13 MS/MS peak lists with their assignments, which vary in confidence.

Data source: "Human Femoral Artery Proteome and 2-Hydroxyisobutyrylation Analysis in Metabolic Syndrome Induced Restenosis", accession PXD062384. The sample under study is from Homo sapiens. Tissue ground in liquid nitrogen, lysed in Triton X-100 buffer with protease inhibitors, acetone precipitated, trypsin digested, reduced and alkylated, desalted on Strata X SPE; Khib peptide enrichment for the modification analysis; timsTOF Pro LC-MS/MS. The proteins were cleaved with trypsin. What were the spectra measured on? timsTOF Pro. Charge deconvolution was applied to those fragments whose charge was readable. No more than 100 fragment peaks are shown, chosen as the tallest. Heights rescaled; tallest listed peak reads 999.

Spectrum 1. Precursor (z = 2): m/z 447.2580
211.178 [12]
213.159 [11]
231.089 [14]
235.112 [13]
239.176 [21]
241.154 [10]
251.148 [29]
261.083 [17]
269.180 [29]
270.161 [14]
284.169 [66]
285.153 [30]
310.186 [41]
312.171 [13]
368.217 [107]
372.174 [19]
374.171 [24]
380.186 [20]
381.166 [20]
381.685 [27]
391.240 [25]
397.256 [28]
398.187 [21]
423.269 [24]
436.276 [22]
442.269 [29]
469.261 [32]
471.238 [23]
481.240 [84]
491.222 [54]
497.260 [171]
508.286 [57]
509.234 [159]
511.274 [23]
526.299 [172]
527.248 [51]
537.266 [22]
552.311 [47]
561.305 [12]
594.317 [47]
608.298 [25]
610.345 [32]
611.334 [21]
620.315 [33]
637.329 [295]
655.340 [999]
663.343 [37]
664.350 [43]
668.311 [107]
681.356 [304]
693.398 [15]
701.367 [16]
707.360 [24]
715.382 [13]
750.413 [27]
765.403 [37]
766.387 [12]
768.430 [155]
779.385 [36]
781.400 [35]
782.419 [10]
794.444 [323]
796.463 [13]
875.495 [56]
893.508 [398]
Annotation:
* 284.169 = y2 +HK
* 397.256 = y3 +L
* 526.299 = y4 +E
* 655.340 = y5 +E
* 768.430 = y6 +L
* 239.176 = b2 +[Delta:H(2)C(2)]-VL
* 368.217 = b3 +E
* 497.260 = b4 +E
* 610.345 = b5 +L
* 508.286 = y4-H2O
* 637.329 = y5-H2O
* 750.413 = y6-H2O
* 211.178 = a2
* 893.508 = precursor
* 251.148 = LH internal
* 372.174 = LEE internal
* 509.234 = EELH internal
Peptide: [Delta:H(2)C(2)]-VLEELHK
Certainty: high
Close rivals: nothing close
Mass error: -0.4 ppm
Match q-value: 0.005

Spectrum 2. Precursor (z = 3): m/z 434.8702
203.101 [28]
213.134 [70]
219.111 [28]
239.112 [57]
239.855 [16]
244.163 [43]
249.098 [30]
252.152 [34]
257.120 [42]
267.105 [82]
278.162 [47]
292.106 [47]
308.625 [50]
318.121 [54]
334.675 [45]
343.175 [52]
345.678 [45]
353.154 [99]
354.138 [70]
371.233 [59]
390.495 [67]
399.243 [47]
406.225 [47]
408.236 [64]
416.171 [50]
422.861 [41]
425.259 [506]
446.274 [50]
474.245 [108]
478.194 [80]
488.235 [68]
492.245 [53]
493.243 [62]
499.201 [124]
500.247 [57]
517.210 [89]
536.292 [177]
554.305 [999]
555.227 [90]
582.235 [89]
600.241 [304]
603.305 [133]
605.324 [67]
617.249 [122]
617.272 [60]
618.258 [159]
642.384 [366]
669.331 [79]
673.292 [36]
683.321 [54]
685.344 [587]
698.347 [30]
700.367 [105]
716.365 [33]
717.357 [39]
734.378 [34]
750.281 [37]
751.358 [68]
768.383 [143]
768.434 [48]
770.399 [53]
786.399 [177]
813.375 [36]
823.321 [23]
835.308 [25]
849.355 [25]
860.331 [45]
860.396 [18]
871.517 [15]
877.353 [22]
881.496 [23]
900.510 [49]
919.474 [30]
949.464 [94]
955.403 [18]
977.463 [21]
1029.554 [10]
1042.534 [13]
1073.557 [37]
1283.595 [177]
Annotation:
* 425.259 = y3 +HIR
* 213.134 = y3^2
* 554.305 = y4 +E
* 685.344 = y5 +M
* 343.175 = y5^2
* 786.399 = y6 +T
* 949.464 = y7 +Y
* 239.112 = b2 +HT
* 354.138 = b3 +N[Deamidated]
* 517.210 = b4 +Y
* 618.258 = b5 +T
* 408.236 = y3-NH3
* 536.292 = y4-H2O
* 768.383 = y6-H2O
* 499.201 = b4-H2O
* 600.241 = b5-H2O
* 860.331 = b7-H2O
Peptide: HTN[Deamidated]YTMEHIR
Certainty: high
Close rivals: nothing close
Mass error: +5.0 ppm
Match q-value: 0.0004

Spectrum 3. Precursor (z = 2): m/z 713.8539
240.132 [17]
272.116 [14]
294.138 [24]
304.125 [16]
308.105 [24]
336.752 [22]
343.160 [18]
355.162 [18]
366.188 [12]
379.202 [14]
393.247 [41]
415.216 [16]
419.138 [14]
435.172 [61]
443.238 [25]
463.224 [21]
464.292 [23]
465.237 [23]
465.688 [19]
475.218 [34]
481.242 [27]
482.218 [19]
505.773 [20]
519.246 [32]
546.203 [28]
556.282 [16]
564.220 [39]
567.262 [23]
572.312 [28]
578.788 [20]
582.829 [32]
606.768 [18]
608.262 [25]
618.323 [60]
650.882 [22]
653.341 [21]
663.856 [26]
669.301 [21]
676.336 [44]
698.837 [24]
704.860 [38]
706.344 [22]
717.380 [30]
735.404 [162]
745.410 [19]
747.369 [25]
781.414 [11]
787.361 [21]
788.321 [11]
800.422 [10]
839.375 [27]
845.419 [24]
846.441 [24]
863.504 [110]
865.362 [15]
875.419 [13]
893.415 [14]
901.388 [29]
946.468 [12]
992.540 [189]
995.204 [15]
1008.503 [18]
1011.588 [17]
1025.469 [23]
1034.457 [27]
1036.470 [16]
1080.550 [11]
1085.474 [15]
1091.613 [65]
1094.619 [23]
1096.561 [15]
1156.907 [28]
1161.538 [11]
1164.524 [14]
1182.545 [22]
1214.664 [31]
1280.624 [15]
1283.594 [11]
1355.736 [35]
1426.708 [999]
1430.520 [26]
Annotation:
* 393.247 = y3 +FVK
* 464.292 = y4 +A
* 735.404 = y7 +GDV
* 863.504 = y8 +K
* 992.540 = y9 +E
* 1091.613 = y10 +V
* 435.172 = b3 +C[Cysteinyl]LV
* 564.220 = b4 +E
* 482.218 = b8^2
* 1034.457 = b9 +A
* 1280.624 = b11 +FV
* 717.380 = y7-H2O
* 546.203 = b4-H2O
* 1164.524 = b10-NH3
* 308.105 = a2
* 704.860 = precursor-H2O^2
* 1426.708 = precursor
* 343.160 = GDVA internal
Peptide: C[Cysteinyl]LVEKGDVAFVK
Certainty: high
Close rivals: nothing close
Mass error: -4.5 ppm
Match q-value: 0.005

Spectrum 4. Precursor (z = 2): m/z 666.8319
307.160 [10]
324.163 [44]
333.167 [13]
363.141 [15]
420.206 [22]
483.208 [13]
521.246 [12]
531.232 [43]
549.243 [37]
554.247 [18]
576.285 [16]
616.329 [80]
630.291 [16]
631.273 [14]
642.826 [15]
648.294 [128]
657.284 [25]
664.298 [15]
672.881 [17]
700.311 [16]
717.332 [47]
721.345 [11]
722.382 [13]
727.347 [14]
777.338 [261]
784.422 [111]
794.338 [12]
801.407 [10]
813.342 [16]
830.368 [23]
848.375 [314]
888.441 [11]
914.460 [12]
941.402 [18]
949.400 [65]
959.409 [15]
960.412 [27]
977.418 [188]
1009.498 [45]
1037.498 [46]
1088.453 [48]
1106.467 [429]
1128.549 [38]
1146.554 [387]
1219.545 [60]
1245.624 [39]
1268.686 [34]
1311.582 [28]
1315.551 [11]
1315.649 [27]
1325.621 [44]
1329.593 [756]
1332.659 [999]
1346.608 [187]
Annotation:
* 420.206 = y4
* 616.329 = y6 +PV
* 784.422 = y8 +PA
* 1009.498 = y11 +N[Ammonia-loss]GA
* 1146.554 = y12 +H
* 1245.624 = y13 +V
* 324.163 = b3 +SVH
* 549.243 = b6 +N[Ammonia-loss]GA
* 717.332 = b8 +PA
* 1128.549 = y12-H2O
* 531.232 = b6-H2O
* 700.311 = b8-NH3
* 521.246 = a6
* 1332.659 = precursor
Peptide: SVHN[Ammonia-loss]GAPAPVSGEK
Certainty: low
Close rivals: nothing close

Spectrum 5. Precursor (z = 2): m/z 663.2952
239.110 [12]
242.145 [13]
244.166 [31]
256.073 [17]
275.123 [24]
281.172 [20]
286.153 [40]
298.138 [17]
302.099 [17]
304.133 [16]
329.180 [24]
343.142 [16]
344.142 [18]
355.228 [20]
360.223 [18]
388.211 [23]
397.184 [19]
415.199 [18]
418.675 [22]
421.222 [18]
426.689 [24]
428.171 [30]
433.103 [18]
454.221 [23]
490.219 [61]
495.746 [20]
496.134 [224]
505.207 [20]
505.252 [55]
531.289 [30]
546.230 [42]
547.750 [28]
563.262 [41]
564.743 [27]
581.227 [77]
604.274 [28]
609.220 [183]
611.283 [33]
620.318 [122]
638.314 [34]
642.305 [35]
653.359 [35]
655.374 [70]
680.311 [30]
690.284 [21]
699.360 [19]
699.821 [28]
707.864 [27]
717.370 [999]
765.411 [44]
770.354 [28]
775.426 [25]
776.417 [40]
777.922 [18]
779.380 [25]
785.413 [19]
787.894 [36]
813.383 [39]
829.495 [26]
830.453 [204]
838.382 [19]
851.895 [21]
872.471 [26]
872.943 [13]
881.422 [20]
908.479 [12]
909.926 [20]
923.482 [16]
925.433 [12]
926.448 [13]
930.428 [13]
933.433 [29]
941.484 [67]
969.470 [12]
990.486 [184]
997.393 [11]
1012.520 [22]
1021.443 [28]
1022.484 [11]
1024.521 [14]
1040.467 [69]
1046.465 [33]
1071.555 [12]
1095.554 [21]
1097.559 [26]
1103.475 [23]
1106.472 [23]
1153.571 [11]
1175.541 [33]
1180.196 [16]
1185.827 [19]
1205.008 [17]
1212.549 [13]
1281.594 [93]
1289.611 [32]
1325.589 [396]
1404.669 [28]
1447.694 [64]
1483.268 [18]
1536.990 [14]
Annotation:
* 620.318 = y6
* 717.370 = y7 +P
* 830.453 = y8 +L
* 990.486 = y9 +C[Carbamidomethyl]
* 495.746 = y9^2
* 496.134 = b3 +C[Cysteinyl]LC[Carbamidomethyl]
* 609.220 = b4 +L
* 997.393 = b8
* 699.360 = y7-H2O
* 581.227 = a4
* 1325.589 = precursor
Peptide: C[Cysteinyl]LC[Carbamidomethyl]LPGFSGPR
Certainty: high
Close rivals: nothing close
Mass error: +2.4 ppm
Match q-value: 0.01

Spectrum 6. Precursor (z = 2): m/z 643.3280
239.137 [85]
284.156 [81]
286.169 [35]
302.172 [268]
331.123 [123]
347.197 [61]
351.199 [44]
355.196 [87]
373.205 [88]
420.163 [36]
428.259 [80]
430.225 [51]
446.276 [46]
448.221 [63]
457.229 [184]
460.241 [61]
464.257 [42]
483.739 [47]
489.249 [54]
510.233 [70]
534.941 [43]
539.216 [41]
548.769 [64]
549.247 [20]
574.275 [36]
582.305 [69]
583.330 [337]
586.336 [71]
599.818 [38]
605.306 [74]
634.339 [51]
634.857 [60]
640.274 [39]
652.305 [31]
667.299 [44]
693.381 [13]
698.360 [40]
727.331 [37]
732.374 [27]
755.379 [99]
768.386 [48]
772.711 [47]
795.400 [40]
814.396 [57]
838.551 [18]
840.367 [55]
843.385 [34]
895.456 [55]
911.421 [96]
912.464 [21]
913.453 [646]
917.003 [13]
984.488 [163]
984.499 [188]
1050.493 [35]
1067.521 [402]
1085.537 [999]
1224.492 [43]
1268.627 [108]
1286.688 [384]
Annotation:
* 446.276 = y4
* 583.330 = y5 +H
* 698.360 = y6 +N[Deamidated]
* 755.379 = y7 +G
* 913.453 = y9 +TG
* 457.229 = y9^2
* 984.488 = y10 +A
* 1085.537 = y11 +T
* 599.818 = y12^2 +L
* 302.172 = b3 +SLT
* 373.205 = b4 +A
* 428.259 = y4-H2O
* 895.456 = y9-H2O
* 448.221 = y9-H2O^2
* 483.739 = y10-H2O^2
* 1067.521 = y11-H2O
* 284.156 = b3-H2O
* 355.196 = b4-H2O
* 331.123 = TGGN[Deamidated] internal
Peptide: SLTATGGN[Deamidated]HVTAR
Certainty: very high
Close rivals: nothing close
Mass error: -0.6 ppm
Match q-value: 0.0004

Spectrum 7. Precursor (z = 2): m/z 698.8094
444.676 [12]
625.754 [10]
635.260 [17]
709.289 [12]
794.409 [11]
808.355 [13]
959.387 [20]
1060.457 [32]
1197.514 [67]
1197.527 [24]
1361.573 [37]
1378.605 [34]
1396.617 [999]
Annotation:
* 1060.457 = y8
* 1197.514 = y9 +H
* 709.289 = b6
* 808.355 = b7 +V
* 959.387 = b8 +E[Cation:Na]
* 625.754 = b10^2 +QY
* 1396.617 = precursor
Peptide: AQHEDQVEQYK, carrying a sodium ion in place of a proton (+21.982 Da) at an undetermined site
Certainty: low
Close rivals: nothing close

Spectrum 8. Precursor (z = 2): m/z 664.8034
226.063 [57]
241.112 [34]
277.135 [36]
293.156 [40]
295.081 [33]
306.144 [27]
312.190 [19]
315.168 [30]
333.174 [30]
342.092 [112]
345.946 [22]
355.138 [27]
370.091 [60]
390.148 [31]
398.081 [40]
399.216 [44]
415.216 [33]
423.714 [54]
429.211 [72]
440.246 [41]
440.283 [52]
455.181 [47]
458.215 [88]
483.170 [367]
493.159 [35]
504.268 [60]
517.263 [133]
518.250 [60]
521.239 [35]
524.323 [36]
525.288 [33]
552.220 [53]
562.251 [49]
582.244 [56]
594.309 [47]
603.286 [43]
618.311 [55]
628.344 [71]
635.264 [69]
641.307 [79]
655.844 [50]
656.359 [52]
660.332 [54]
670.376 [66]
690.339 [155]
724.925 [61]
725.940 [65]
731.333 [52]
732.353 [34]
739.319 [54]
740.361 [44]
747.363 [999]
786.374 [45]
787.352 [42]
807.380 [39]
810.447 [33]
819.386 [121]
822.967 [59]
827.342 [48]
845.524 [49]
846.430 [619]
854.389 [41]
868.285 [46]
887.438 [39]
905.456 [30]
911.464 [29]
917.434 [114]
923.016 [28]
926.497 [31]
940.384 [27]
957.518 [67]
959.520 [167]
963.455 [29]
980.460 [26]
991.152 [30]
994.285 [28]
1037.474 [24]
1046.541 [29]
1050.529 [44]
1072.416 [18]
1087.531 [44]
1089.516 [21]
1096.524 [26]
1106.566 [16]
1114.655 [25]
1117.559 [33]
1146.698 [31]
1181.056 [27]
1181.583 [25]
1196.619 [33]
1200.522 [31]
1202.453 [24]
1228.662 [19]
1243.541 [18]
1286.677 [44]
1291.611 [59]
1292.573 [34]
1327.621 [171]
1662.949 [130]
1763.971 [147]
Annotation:
* 504.268 = y5
* 690.339 = y7 +AD
* 747.363 = y8 +G
* 846.430 = y9 +V
* 423.714 = y9^2
* 959.520 = y10 +I
* 1106.566 = y11 +F
* 370.091 = b2 +C[Cysteinyl]F
* 483.170 = b3 +I
* 582.244 = b4 +V
* 342.092 = a2
* 455.181 = a3
Peptide: C[Cysteinyl]FIVGADNVGSK
Certainty: high
Close rivals: nothing close
Mass error: +1.6 ppm
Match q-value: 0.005

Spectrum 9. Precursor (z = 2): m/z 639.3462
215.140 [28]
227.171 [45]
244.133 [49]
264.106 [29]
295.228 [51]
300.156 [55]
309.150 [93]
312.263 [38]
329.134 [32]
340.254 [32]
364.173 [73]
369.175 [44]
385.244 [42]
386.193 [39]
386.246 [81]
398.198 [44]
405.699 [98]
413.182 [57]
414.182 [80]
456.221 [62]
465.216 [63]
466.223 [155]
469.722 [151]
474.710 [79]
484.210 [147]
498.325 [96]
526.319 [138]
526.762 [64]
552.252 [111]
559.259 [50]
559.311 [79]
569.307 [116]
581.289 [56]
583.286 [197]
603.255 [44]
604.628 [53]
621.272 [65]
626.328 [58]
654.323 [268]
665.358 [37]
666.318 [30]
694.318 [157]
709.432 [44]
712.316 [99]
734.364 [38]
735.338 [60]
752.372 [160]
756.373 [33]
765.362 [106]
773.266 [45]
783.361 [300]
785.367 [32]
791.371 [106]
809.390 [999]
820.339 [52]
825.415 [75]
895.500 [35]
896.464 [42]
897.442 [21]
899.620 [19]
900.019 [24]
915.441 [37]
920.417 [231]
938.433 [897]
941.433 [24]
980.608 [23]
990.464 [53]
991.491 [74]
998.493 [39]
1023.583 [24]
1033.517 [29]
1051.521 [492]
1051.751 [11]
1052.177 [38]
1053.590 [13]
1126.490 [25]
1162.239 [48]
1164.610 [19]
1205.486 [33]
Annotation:
* 364.173 = y3 +HAH
* 465.216 = y4 +T
* 552.252 = y5 +S
* 752.372 = y7 +IS
* 809.390 = y8 +G
* 938.433 = y9 +E
* 469.722 = y9^2
* 1051.521 = y10 +L
* 1164.610 = y11 +L
* 227.171 = b2 +LL
* 340.254 = b3 +L
* 526.319 = b5 +EG
* 621.272 = y6-H2O
* 734.364 = y7-H2O
* 791.371 = y8-H2O
* 920.417 = y9-H2O
* 1033.517 = y10-H2O
* 312.263 = a3
* 498.325 = a5
* 300.156 = LEG internal
Peptide: LLLEGISSTHAH
Certainty: very high
Close rivals: nothing close
Mass error: +0.2 ppm
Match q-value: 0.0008

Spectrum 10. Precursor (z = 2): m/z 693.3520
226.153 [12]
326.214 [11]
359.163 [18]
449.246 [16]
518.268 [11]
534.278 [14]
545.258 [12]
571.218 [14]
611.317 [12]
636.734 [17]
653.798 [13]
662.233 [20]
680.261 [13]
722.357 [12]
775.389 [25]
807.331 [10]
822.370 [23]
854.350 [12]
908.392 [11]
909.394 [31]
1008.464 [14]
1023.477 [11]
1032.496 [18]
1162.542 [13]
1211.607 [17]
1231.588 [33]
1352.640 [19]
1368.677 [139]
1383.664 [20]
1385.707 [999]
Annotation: none made
Peptide: no confident match

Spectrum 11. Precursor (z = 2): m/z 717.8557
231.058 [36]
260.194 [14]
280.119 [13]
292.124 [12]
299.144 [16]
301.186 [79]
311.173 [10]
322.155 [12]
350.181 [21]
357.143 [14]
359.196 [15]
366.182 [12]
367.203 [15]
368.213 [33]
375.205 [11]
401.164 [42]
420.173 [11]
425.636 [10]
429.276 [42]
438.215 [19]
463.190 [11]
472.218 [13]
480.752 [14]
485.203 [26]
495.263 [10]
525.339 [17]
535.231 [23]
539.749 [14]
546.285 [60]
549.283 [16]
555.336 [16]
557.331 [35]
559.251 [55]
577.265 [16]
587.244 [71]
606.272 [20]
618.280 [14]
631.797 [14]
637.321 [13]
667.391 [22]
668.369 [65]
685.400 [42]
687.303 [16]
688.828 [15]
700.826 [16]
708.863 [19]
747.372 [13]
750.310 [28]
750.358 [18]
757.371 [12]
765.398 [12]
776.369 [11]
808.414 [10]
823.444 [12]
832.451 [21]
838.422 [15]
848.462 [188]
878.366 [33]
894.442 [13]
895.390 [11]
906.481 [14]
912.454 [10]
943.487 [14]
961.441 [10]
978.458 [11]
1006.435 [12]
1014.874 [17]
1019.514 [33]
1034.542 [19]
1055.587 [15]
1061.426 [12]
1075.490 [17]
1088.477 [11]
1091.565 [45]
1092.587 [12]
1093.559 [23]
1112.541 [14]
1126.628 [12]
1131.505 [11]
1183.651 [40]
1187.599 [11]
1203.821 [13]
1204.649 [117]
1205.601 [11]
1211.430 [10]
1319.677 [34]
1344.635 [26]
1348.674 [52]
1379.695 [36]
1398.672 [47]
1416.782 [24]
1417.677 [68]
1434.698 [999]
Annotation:
* 301.186 = y3 +PGK
* 429.276 = y4 +K
* 557.331 = y5 +Q
* 685.400 = y6 +Q
* 848.462 = y7 +Y
* 1034.542 = y8 +W
* 1091.565 = y9 +G
* 546.285 = y9^2
* 1204.649 = y10 +L
* 1319.677 = y11 +D
* 231.058 = b2 +N[Deamidated]D
* 401.164 = b4 +LG
* 587.244 = b5 +W
* 750.310 = b6 +Y
* 878.366 = b7 +Q
* 1006.435 = b8 +Q
* 668.369 = y6-NH3
* 559.251 = b9-NH3^2
* 1434.698 = precursor
* 472.218 = DLGW internal
* 535.231 = GWYQ internal
Peptide: N[Deamidated]DLGWYQQKPGK
Certainty: very high
Close rivals: nothing close
Mass error: +2.0 ppm
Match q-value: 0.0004

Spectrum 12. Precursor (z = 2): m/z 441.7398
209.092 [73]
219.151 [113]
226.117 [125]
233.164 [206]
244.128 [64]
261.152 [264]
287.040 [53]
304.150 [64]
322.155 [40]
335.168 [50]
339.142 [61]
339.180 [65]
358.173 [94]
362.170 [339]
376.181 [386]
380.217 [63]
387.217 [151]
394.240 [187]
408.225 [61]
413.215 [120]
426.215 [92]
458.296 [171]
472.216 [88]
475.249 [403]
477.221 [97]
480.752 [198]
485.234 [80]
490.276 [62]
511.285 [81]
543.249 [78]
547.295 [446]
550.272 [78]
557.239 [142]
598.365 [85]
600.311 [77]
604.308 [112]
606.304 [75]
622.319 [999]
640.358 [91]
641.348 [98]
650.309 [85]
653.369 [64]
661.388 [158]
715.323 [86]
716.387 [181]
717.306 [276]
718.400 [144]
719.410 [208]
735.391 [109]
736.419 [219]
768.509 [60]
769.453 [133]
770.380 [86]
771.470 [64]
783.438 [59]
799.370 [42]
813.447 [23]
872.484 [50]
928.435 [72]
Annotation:
* 261.152 = y2 +KN
* 376.181 = y3 +D
* 475.249 = y4 +V
* 735.391 = y6 +LF
* 408.225 = b3 +FLF
* 622.319 = b5 +VD
* 244.128 = y2-NH3
* 358.173 = y3-H2O
* 604.308 = b5-H2O
* 233.164 = a2
* 362.170 = FVD internal
Peptide: FLFVDKN
Certainty: high
Close rivals: nothing close
Mass error: +0.4 ppm
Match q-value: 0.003

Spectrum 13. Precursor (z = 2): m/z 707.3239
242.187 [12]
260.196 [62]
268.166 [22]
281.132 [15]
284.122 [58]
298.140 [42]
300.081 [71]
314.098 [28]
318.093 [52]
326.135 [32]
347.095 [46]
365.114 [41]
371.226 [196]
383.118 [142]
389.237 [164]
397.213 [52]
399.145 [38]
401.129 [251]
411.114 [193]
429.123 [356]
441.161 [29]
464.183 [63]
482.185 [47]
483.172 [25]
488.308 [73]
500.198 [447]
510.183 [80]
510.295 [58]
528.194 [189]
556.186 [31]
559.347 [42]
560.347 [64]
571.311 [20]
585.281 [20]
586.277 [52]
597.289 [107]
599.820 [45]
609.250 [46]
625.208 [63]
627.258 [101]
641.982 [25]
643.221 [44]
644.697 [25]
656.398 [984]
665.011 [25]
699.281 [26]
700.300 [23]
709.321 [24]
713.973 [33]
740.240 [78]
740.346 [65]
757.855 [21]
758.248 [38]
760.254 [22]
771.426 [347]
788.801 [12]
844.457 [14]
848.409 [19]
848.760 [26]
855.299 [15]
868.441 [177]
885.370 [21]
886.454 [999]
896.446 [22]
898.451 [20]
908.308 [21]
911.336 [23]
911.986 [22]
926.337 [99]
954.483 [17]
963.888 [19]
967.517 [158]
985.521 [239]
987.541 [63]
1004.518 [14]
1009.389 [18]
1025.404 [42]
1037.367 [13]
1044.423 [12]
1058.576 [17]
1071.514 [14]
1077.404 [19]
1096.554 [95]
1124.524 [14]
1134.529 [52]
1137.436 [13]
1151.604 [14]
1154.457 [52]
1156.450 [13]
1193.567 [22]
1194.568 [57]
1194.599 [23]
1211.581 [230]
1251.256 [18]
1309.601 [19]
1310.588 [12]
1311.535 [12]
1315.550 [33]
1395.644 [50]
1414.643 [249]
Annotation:
* 260.196 = y2 +LK
* 389.237 = y3 +E
* 488.308 = y4 +V
* 559.347 = y5 +A
* 656.398 = y6 +P
* 771.426 = y7 +D
* 886.454 = y8 +D
* 985.521 = y9 +V
* 1096.554 = y10 +E[Dehydrated]
* 1211.581 = y11 +D
* 318.093 = b3 +SDD
* 429.123 = b4 +E[Dehydrated]
* 528.194 = b5 +V
* 643.221 = b6 +D
* 758.248 = b7 +D
* 855.299 = b8 +P
* 926.337 = b9 +A
* 1025.404 = b10 +V
* 1154.457 = b11 +E
* 242.187 = y2-H2O
* 371.226 = y3-H2O
* 868.441 = y8-H2O
* 967.517 = y9-H2O
* 1193.567 = y11-H2O
* 597.289 = y11-H2O^2
* 300.081 = b3-H2O
* 411.114 = b4-H2O
* 510.183 = b5-H2O
* 625.208 = b6-H2O
* 740.240 = b7-H2O
* 401.129 = a4
* 500.198 = a5
* 268.166 = PAV internal
* 284.122 = DPA internal
* 326.135 = DE[Dehydrated]V internal
* 441.161 = DDE[Dehydrated]V internal
* 510.295 = PAVEL internal
Peptide: SDDE[Dehydrated]VDDPAVELK
Certainty: moderate
Close rivals: SDD[Dehydrated]EVDDPAVELK (very low)